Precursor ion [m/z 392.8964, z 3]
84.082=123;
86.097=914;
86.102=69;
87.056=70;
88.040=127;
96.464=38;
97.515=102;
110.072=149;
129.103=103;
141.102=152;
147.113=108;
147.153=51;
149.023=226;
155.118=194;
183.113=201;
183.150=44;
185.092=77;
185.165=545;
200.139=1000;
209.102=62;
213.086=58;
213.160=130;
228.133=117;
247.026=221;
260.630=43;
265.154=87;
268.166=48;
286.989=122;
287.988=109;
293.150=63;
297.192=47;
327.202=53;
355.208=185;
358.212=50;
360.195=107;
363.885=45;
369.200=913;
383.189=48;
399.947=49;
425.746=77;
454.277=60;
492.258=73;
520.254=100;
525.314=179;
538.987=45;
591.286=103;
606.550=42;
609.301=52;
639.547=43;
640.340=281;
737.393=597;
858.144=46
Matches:
1) NIVIPDAVHAK 99%
Monoisotopic mass: 1175.6663 Da | Backbone bonds with an ion: 8 of 10 | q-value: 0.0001 | Observed mass: 1175.667 Da | Residues whose order the peaks leave open: N1-I2, H9-A10
Peak annotations:
* 147.11 = y1
* 355.21 = y3
* 454.28 = y4
* 525.31 = y5
* 640.34 = y6
* 737.39 = y7
* 369.20 = y7++
* 425.75 = y8++
* 228.13 = b2
* 327.20 = b3
* 129.10 = y1-H2O
* 360.20 = y7-H2O++
* 87.06 = a1
* 200.14 = a2
* 185.09 = PD-CO internal
* 185.17 = IV-CO internal
* 209.10 = HA internal
* 213.09 = PD internal
* 213.16 = IV internal
* 383.19 = PDAV internal
* 520.25 = PDAVH internal
* 591.29 = PDAVHA internal
* 84.08 = imm(K-NH3)
* 86.10 = imm(L/I)
* 88.04 = imm(D)
* 110.07 = imm(H)

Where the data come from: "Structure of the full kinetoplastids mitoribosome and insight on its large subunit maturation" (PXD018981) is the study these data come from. The study covers Leishmania tarentolae and Trypanosoma cruzi cruzi. The protease used was trypsin. Measured on Q Exactive.